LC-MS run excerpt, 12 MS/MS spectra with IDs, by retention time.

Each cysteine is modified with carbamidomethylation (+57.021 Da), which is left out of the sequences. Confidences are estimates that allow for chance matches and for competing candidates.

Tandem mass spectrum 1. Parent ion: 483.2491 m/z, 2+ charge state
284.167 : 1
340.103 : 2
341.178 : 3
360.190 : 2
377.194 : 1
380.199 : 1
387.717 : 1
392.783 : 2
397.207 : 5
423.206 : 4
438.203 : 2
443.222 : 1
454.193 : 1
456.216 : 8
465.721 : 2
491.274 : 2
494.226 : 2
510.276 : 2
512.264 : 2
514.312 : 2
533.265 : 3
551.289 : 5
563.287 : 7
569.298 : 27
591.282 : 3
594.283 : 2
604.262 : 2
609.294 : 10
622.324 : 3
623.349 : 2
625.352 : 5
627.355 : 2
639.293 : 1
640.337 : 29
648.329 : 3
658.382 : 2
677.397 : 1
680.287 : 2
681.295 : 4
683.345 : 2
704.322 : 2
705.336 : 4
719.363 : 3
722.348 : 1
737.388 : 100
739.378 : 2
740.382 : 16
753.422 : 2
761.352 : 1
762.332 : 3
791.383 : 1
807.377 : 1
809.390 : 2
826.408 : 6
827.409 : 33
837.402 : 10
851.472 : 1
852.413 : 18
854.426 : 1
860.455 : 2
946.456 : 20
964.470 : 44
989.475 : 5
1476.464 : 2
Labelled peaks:
  284.167 y2
  360.190 y7-H2O++
  397.207 b4
  438.203 y4-H2O
  456.216 y4
  551.289 y5-H2O
  569.298 y5
  591.282 int(PAIDGH)
  622.324 y6-H2O
  640.337 y6
  737.388 y7
  852.413 y8
Putative peptide: LDPAIDGHK
Posterior probability: 99%
Taxon: Periconia digitata
Neutral mass: 964.484 Da

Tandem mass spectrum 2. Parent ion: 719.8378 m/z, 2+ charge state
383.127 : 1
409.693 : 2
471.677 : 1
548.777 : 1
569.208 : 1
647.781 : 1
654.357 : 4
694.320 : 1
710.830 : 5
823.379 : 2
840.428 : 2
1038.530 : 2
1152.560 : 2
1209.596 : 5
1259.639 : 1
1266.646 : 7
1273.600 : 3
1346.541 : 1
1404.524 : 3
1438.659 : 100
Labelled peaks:
  383.127 b6-H2O
  654.357 y5
  710.830 p-H2O++
  840.428 y6
  1038.530 y8
  1152.560 y10
  1209.596 y11
  1266.646 y12
  1438.659 p
Putative peptide: GDGGGGPTWQHLEK
Posterior probability: 90%
Taxon: Periconia digitata
Neutral mass: 1437.661 Da

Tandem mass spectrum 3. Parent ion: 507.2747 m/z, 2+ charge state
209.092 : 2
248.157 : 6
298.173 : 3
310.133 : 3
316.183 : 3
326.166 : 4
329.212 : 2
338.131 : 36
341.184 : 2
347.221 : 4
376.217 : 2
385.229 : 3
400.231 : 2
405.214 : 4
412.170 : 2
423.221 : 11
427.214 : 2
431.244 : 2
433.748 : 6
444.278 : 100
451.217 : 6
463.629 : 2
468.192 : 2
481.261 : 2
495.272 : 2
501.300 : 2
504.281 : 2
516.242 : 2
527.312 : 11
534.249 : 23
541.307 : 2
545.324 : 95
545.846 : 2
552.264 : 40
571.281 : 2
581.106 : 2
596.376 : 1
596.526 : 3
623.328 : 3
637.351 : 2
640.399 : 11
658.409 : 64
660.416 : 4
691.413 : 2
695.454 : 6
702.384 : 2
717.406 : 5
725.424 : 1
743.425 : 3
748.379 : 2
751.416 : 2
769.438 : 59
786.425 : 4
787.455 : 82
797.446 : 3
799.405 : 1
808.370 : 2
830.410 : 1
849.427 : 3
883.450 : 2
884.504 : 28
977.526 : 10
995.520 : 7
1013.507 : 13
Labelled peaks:
  209.092 b2-H2O
  248.157 y2
  298.173 int(TPV)
  329.212 y3-H2O
  338.131 b3-H2O
  347.221 y3
  385.229 y7-H2O++
  433.748 y8-H2O++
  444.278 y4
  451.217 b4-H2O
  527.312 y5-H2O
  545.324 y5
  552.264 b5-H2O
  637.351 int(PELTPV)
  640.399 y6-H2O
  658.409 y6
  748.379 b7-H2O
  769.438 y7-H2O
  787.455 y7
  849.427 b8-H2O
  884.504 y8
Putative peptide: EPELTPVTK
Posterior probability: 99%
Taxon: Periconia digitata
Neutral mass: 1012.535 Da

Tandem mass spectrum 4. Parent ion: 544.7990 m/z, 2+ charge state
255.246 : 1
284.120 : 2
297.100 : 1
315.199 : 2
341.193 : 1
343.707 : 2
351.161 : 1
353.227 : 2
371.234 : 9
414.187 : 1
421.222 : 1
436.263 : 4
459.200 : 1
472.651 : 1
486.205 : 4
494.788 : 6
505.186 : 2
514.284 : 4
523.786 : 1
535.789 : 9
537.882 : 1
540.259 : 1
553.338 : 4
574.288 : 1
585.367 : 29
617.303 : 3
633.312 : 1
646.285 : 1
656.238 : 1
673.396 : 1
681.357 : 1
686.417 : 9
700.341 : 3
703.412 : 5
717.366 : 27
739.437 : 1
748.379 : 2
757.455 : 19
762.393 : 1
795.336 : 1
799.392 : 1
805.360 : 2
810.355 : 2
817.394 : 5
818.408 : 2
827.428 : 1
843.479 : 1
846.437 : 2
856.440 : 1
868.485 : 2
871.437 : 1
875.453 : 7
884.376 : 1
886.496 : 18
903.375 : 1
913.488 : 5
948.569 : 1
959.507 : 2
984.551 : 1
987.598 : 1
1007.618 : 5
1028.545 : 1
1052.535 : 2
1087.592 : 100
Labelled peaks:
  535.789 p-H2O++
  585.367 y5
  686.417 y6
  739.437 y7-H2O
  757.455 y7
  868.485 y8-H2O
  886.496 y8
Putative peptide: TTEATPLLSR
Posterior probability: 90%
Taxon: Periconia digitata
Neutral mass: 1087.583 Da

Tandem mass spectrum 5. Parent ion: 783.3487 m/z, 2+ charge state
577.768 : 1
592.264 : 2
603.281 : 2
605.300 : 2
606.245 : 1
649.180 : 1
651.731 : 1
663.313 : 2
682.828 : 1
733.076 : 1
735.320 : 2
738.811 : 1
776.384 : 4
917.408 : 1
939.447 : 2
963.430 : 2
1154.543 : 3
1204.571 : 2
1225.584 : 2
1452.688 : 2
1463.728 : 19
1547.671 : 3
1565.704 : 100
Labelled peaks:
  577.768 y11++
  592.264 y6
  663.313 y7
  776.384 y8
  939.447 y9
  1154.543 y11
  1225.584 y12
  1565.704 p
Putative peptide: DPGAANTYLASGDTGR
Posterior probability: 90%
Taxon: Periconia digitata
Neutral mass: 1564.683 Da

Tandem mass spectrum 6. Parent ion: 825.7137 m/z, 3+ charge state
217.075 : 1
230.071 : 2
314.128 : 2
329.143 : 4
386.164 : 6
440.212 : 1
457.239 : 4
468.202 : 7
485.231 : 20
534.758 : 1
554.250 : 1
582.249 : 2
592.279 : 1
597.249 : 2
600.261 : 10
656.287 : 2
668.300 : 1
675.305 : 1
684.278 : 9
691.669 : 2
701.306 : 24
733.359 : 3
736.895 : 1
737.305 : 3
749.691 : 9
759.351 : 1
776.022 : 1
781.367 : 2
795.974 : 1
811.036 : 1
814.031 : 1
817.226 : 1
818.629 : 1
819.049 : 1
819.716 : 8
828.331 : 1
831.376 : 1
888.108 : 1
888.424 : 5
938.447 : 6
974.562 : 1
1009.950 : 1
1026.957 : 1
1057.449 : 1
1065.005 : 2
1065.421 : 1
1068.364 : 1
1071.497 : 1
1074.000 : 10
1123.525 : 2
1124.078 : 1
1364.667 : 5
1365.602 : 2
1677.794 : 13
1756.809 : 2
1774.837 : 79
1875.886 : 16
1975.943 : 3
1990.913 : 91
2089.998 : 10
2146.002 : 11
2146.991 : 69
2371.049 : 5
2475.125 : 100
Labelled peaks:
  329.143 b3
  386.164 b4
  440.212 y8-NH3++
  457.239 a5
  468.202 b5-NH3
  485.231 b5
  534.758 y10++
  582.249 b6-H2O
  600.261 b6
  684.278 b7-NH3
  701.306 b7
  733.359 y14++
  819.716 p-H2O+++
  938.447 y18++
  1057.449 b21-NH3++
  1065.005 y21-H2O++
  1074.000 y21++
  1123.525 y22++
  1364.667 y13
  1677.794 y16
  1756.809 y17-H2O
  1774.837 y17
  1875.886 y18
  1990.913 y19
  2089.998 y20
  2146.991 y21
  2475.125 p
Putative peptide: DNVGVDTPPDTPAQATHNGENGIR
Posterior probability: 90%
Taxon: Periconia digitata
Neutral mass: 2474.119 Da

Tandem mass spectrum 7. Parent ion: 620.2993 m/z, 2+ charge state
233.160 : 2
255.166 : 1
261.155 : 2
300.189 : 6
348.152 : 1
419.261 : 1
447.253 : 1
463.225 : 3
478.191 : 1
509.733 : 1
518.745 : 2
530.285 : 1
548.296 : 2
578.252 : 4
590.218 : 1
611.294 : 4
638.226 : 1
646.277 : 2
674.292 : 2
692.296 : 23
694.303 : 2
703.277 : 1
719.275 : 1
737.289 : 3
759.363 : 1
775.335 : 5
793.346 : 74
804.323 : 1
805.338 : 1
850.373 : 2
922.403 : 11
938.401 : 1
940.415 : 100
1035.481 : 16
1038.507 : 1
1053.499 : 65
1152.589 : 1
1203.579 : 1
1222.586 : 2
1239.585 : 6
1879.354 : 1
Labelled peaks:
  261.155 int(IF)
  300.189 b3
  419.261 a4
  447.253 b4
  463.225 y4
  478.191 int(FTND)
  518.745 y9-NH3++
  530.285 b5-H2O
  548.296 b5
  578.252 y5
  611.294 p-H2O++
  674.292 y6-H2O
  692.296 y6
  759.363 b7-H2O
  775.335 y7-H2O
  793.346 y7
  922.403 y8-H2O
  940.415 y8
  1035.481 y9-H2O
  1053.499 y9
  1152.589 y10
  1239.585 p
Putative peptide: SVIFTNDCVGK
Posterior probability: 99%
Taxon: Periconia digitata
Neutral mass: 1238.584 Da

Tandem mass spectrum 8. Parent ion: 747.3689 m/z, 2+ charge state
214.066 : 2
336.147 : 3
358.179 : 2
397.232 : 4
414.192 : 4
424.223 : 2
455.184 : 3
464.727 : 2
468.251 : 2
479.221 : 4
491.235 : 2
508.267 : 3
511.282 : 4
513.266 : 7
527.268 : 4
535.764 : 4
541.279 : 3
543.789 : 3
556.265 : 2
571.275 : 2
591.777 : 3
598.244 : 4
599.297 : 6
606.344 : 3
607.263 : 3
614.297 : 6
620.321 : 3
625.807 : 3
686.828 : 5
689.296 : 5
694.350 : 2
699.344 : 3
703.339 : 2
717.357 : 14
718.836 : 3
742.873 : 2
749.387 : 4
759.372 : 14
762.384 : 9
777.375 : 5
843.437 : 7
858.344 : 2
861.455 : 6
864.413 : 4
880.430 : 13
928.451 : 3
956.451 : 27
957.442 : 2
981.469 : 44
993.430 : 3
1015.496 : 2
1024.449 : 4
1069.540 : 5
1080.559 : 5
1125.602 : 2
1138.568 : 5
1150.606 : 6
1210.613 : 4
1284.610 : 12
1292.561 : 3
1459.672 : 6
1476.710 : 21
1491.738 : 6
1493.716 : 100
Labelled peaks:
  414.192 b5
  491.235 y8++
  513.266 b6
  699.344 y6-H2O
  717.357 y6
  759.372 b8-H2O
  777.375 b8
  864.413 b9
  880.430 y7
  981.469 y8
  1080.559 y9
Putative peptide: GLGDAVTYSNNLNR
Posterior probability: 90%
Taxon: Periconia digitata
Neutral mass: 1492.723 Da

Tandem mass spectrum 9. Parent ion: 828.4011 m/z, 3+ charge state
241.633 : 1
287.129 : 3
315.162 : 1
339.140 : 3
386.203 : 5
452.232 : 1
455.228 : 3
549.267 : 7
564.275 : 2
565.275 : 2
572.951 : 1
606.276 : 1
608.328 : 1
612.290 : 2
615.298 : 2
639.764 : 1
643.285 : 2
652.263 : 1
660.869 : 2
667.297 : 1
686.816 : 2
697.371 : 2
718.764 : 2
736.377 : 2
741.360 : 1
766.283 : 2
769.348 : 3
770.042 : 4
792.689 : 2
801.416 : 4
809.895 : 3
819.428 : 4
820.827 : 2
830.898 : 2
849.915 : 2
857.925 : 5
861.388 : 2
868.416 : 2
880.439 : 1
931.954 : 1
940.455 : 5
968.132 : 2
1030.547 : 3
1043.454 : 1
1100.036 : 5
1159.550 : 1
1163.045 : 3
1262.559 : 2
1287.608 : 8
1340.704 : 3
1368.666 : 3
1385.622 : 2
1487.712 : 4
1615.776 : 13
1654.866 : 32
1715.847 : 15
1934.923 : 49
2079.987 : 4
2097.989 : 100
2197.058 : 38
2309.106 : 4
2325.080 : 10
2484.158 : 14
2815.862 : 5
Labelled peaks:
  315.162 int(SQV)
  386.203 b4
  549.267 b5
  564.275 y4
  769.348 b7
  857.925 y15++
  868.416 b8
  1287.608 y11
  1368.666 y12-H2O
  1487.712 y13
  1615.776 y14
  1934.923 y17
  2079.987 y18-H2O
  2097.989 y18
  2197.058 y19
Putative peptide: ASQVYGYVQTVSGISQNHYPER
Posterior probability: 90%
Taxon: Periconia digitata
Neutral mass: 2482.181 Da

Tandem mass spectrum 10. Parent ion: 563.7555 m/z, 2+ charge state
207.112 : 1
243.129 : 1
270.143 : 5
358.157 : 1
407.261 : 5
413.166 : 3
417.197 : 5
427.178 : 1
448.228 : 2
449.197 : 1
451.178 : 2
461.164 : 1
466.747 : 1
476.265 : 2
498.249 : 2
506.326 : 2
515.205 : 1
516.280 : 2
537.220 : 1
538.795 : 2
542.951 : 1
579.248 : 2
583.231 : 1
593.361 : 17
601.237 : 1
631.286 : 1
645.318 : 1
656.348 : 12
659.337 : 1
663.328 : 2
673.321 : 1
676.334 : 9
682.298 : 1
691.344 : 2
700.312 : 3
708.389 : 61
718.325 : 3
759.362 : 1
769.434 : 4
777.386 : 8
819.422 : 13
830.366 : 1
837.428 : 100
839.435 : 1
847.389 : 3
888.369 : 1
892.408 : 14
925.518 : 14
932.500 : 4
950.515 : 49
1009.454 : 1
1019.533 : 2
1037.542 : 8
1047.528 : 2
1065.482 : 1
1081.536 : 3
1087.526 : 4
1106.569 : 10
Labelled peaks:
  207.112 a2
  448.228 y3
  451.178 b4
  676.334 y5
  759.362 y6-H2O
  777.386 y6
  892.408 y7
Putative peptide: SFDTLDSWR
Posterior probability: 90%
Taxon: Periconia digitata
Neutral mass: 1125.496 Da

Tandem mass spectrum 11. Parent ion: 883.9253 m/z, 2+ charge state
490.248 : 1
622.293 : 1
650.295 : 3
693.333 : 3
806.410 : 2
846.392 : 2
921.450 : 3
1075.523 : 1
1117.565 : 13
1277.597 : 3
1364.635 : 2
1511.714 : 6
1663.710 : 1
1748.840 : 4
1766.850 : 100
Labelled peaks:
  650.295 b6
  693.333 y6
  806.410 y7
  921.450 y8
  1117.565 y10
  1277.597 y11
  1364.635 y12
  1511.714 y13
  1766.850 p
Putative peptide: VGVFSCPVDISQTETK
Posterior probability: 90%
Taxon: Periconia digitata
Neutral mass: 1765.836 Da

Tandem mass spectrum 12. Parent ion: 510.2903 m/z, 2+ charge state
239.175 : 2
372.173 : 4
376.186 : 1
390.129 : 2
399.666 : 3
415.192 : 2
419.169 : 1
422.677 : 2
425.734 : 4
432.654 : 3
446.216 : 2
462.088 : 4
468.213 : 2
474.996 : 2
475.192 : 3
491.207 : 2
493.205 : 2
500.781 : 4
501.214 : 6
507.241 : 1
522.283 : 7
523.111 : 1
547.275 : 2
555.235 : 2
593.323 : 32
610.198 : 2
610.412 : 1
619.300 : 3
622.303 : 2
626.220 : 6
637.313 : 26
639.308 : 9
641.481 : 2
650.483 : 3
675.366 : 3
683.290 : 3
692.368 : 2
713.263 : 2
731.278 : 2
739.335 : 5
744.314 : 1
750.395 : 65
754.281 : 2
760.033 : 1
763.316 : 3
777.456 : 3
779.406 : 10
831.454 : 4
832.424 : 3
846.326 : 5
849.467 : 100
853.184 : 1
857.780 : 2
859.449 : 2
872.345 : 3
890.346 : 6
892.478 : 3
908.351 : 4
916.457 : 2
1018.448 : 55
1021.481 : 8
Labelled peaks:
  376.186 int(LDF)
  522.283 y4
  619.300 y5-H2O
  637.313 y5
  750.395 y6
  831.454 y7-H2O
  849.467 y7
Putative peptide: GIVLDFIDK
Posterior probability: 95%
Taxon: Periconia digitata
Neutral mass: 1018.566 Da

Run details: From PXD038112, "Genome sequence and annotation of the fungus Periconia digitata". Sample: Periconia digitata. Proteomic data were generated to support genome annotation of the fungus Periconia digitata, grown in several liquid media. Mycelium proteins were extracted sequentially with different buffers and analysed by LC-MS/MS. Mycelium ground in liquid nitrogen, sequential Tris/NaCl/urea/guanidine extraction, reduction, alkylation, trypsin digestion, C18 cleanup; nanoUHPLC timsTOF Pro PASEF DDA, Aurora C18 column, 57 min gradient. Conditions of this sample: strain: Y3 (CNCM I-4278); material: mycelium. Proteolysis: trypsin. Run on timsTOF Pro.